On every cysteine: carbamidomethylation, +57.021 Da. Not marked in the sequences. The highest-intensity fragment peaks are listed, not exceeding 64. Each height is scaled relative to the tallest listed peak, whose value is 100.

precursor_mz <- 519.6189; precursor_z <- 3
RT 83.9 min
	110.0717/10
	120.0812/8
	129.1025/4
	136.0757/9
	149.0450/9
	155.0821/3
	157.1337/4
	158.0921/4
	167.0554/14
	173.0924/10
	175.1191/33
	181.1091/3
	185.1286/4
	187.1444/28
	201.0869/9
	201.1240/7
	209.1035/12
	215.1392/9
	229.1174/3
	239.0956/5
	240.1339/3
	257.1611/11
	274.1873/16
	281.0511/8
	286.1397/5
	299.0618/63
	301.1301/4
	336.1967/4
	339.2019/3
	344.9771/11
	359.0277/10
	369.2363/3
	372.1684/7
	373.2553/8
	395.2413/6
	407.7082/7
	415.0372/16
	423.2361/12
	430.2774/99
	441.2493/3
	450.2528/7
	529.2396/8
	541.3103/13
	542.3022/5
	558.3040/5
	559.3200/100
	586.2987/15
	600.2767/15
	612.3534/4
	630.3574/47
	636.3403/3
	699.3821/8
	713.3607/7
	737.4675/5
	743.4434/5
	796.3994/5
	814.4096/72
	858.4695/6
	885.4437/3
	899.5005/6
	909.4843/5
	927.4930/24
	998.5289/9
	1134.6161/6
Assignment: TLAHYLDLAEGVVR
Certainty: 0.99
Molecular formula: C70H113N19O21; Matched intensity: 75%; Order taken from the database: T1-L2
Assigned peaks:
175.1191  y1+
274.1873  y2+
373.2553  y3+
430.2774  y4+
559.3200  y5+
630.3574  y6+
743.4434  y7+
858.4695  y8+
1134.6161  y10+
636.3403  y11++
215.1392  b2+
423.2361  b4+
586.2987  b5+
699.3821  b6+
814.4096  b7+
407.7082  b7++
927.4930  b8+
998.5289  b9+
158.0921  y1-NH3+
257.1611  y2-NH3+
541.3103  y5-H2O+
796.3994  b7-H2O+
909.4843  b8-H2O+
187.1444  a2+
395.2413  a4+
558.3040  a5+
899.5005  a8+
157.1337  internal LA-CO
173.0924  internal AE-CO
181.1091  internal AH-CO
185.1286  internal LA
201.0869  internal AE
201.1240  internal LD-CO
209.1035  internal AH
229.1174  internal LD
286.1397  internal EGV
301.1301  internal HY
372.1684  internal AHY
529.2396  internal HYLD
110.0717  imm(H)
136.0757  imm(Y)

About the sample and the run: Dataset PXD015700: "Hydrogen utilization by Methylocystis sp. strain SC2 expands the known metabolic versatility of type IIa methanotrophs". Origin (species): Methylocystis hydrogenophila. The digesting enzyme was trypsin. The experiment used Q Exactive as its mass spectrometer.